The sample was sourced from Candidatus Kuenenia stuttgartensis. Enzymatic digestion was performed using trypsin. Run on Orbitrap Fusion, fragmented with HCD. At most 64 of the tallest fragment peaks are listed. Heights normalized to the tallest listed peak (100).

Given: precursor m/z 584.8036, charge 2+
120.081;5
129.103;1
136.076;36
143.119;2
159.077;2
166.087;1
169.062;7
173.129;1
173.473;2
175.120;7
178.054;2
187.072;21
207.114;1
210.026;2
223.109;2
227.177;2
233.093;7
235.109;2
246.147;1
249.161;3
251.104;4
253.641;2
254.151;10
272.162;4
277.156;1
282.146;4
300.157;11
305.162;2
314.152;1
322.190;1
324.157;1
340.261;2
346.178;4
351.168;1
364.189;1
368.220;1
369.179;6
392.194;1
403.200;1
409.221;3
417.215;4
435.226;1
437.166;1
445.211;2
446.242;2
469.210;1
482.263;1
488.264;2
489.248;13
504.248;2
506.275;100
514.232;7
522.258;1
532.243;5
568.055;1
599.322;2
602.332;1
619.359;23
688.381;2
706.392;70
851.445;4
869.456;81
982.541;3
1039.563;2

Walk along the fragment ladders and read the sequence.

From precursor m/z 584.8036 and charge 2+, the neutral mass comes to 1167.593 Da.

y series, reading in from the C-terminus, initial value water plus a proton (19.018):
y1 175.120: +156.102 = R
y2 322.190: +147.070 = F
y3 409.221: +87.031 = S
y4 506.275: +97.054 = P
y5 619.359: +113.084 = L/I
y6 706.392: +87.033 = S
y7 869.456: +163.064 = Y
y8 982.541: +113.085 = L/I
y9 1039.563: +57.022 = G
Between the last y ion and the whole peptide (MH+): 129.04 = E

The b ladder begins at 1.007 (a proton) and is read from the N-terminus:
b 187.072: +186.065 = a gap that may be W, or A + D, or E + G (this step gives no order)
b 300.157: +113.085 = L/I

Peptide: EGIYSIPSFR | calculated mass: 1167.592 Da. The ladders do not distinguish L from I.

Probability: 99%
Explained peaks: 175.120: y1 +R | 322.190: y2 +F | 409.221: y3 +S | 506.275: y4 +P | 619.359: y5 +I | 706.392: y6 +S | 869.456: y7 +Y | 982.541: y8 +I | 1039.563: y9 +G | 187.072: b2 +EG | 300.157: b3 +I | 305.162: y2-NH3 | 392.194: y3-NH3 | 488.264: y4-H2O | 489.248: y4-NH3 | 602.332: y5-NH3 | 688.381: y6-H2O | 851.445: y7-H2O | 169.062: b2-H2O | 282.146: b3-H2O | 445.211: b4-H2O | 532.243: b5-H2O | 159.077: a2 | 272.162: a3 | 207.114: int SF-CO | 223.109: int YS-CO | 233.093: int YS-H2O | 235.109: int SF | 249.161: int IY-CO | 251.104: int YS | 277.156: int IY | 346.178: int IYS-H2O | 364.189: int IYS | 120.081: F immonium | 136.076: Y immonium